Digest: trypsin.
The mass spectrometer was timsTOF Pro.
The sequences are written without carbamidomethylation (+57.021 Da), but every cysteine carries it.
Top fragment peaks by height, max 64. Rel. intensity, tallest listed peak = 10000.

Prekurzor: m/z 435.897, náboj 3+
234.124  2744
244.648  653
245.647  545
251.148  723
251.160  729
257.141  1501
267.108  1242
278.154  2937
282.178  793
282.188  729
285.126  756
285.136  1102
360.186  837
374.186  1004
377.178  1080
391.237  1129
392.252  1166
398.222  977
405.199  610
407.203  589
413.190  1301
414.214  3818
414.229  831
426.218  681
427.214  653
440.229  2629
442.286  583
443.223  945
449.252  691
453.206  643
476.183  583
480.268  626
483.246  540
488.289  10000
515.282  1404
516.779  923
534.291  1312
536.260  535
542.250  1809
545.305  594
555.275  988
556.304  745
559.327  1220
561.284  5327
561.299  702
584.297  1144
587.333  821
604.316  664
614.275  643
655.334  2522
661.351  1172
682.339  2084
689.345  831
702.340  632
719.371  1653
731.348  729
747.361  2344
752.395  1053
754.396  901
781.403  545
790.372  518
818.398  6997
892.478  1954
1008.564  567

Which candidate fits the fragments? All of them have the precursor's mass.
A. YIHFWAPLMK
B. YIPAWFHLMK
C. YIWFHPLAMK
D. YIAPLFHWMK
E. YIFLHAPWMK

A

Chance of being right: 99%
Peak labels: [(488.289, "y4"), (818.398, "b6"), (561.284, "b4"), (414.214, "b3"), (278.154, "y2"), (747.361, "b5"), (892.478, "y7"), (542.250, "HFWA internal"), (719.371, "a5"), (257.141, "HF-CO internal"), (559.327, "y5"), (584.297, "IHFW internal"), (391.237, "y3"), (285.136, "HF internal"), (374.186, "b5++"), (398.222, "IHF internal"), (251.148, "IH internal"), (244.648, "y4++")]